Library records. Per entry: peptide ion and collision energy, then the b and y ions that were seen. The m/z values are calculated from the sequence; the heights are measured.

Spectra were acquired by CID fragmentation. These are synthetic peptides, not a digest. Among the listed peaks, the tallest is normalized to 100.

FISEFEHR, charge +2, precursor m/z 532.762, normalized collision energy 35
175.119 3 y1
261.160 16 b2
312.178 10 y2
348.192 5 b3
402.685 48 y6^2
441.220 10 y3
459.227 14 y7^2
477.234 2 b4
588.289 18 y4
717.331 8 y5
753.345 1 b6
804.363 100 y6
890.404 3 b7
917.448 1 y7

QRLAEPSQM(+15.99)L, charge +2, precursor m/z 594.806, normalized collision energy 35
279.137 21 y2
285.167 12 b2
348.195 1 b6^2
398.251 11 b3
407.196 14 y3
455.741 3 b8^2
469.288 60 b4
494.228 15 y4
529.258 100 b9^2
530.776 5 y9^2
598.331 4 b5
720.323 30 y6
782.416 5 b7
791.360 3 y7
904.444 4 y8
910.474 26 b8

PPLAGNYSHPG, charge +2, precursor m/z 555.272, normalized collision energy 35
173.092 23 y2
195.113 1 b2
308.197 4 b3
310.151 3 y3
337.648 1 y6^2
379.234 10 b4
397.183 3 y4
436.255 3 b5
458.220 4 y9^2
469.230 33 b9^2
506.746 52 y10^2
517.756 6 b10^2
560.246 1 y5
674.289 2 y6
713.362 4 b7
731.311 11 y7
800.394 15 b8
802.348 14 y8
915.432 8 y9
937.453 100 b9
1012.485 8 y10

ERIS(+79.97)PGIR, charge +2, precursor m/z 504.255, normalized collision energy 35
175.119 12 y1
288.203 100 y2
399.235 1 b3
417.199 1 b7^2
439.734 4 y7^2
442.277 13 y4
566.233 2 b4
609.276 1 y5
833.392 1 b7

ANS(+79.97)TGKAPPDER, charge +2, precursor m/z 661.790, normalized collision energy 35
304.162 12 y2
485.751 3 y9^2
569.250 1 y10^2
613.294 100 y5
639.250 4 b6
684.331 7 y6
710.287 6 b7
970.495 2 y9
1019.419 6 b10

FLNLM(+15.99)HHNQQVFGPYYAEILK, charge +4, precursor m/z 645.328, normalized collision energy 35
260.197 2 y2
261.160 2 b2
368.716 14 y6^2
373.281 2 y3
427.205 2 b10^3
450.247 1 y7^2
455.224 2 b7^2
460.228 4 b11^3
488.287 2 b4
498.774 63 y8^2
502.324 7 y4
509.250 3 b12^3
512.245 2 b8^2
527.284 21 y9^2
528.258 12 b13^3
560.609 11 b14^3
573.361 26 y5
600.819 8 y10^2
614.963 17 b15^3
669.317 11 b16^3
689.838 28 b11^2
692.996 6 b17^3
697.675 2 y17^3
735.370 1 y18^3
736.424 40 y6
763.372 29 b12^2
772.381 2 b6
773.705 3 b19^3
778.411 2 y13^2
791.883 100 b13^2
811.079 2 y20^3
811.400 6 b20^3
835.433 1 y14^2
840.409 3 b14^2
899.487 8 y7
921.941 53 b15^2
996.540 6 y8
1003.473 5 b16^2
1053.562 6 y9
1103.512 3 b18^2

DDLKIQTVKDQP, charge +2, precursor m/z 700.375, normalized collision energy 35
244.129 9 y2
344.145 4 b3
472.240 9 b4
487.251 17 y4
528.806 22 y9^2
578.814 13 b10^2
585.324 87 b5
586.320 22 y5
642.843 100 b11^2
687.367 13 y6
713.383 9 b6
814.430 9 b7
815.426 9 y7
913.499 22 b8
928.510 22 y8
1041.594 4 b9
1156.621 17 b10
1284.679 4 b11

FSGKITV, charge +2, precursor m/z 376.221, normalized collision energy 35
118.086 6 y1
219.134 5 y2
235.108 50 b2
317.682 7 b6^2
332.218 2 y3
420.224 2 b4
460.313 1 y4
517.334 100 y5
533.308 4 b5
604.366 34 y6
634.356 20 b6

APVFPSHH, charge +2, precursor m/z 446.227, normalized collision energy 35
156.077 11 y1
169.097 23 b2
239.114 4 y4^2
268.166 20 b3
312.648 1 y5^2
362.182 15 y6^2
368.692 4 b7^2
380.168 5 y3
410.709 84 y7^2
415.234 44 b4
477.220 100 y4
512.287 3 b5
624.289 64 y5
723.357 36 y6
736.378 20 b7
820.410 1 y7

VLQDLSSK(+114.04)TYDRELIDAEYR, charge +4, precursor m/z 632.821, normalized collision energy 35
213.160 5 b2
327.148 2 y5^2
338.182 5 y2
341.218 2 b3
383.690 1 y6^2
456.245 2 b4
467.225 4 y3
493.269 1 b8^2
515.251 1 y12^3
538.262 7 y4
543.793 2 b9^2
550.609 2 b13^3
569.329 3 b5
582.804 3 y9^2
588.304 7 b14^3
595.964 3 y13^3
625.325 2 b10^2
640.318 3 y10^2
653.289 15 y5
653.985 13 y15^3
656.361 1 b6
664.341 2 b16^3
682.838 1 b11^2
688.020 3 b17^3
691.680 8 y16^3
721.849 6 y11^2
730.022 16 y17^3
731.034 1 b18^3
760.889 9 b12^2
772.708 100 y18^3
810.403 20 y19^3
825.410 2 b13^2
881.952 8 b14^2
938.494 2 b15^2
980.474 2 y15^2
996.008 2 b16^2
1037.016 1 y16^2
1094.529 1 y17^2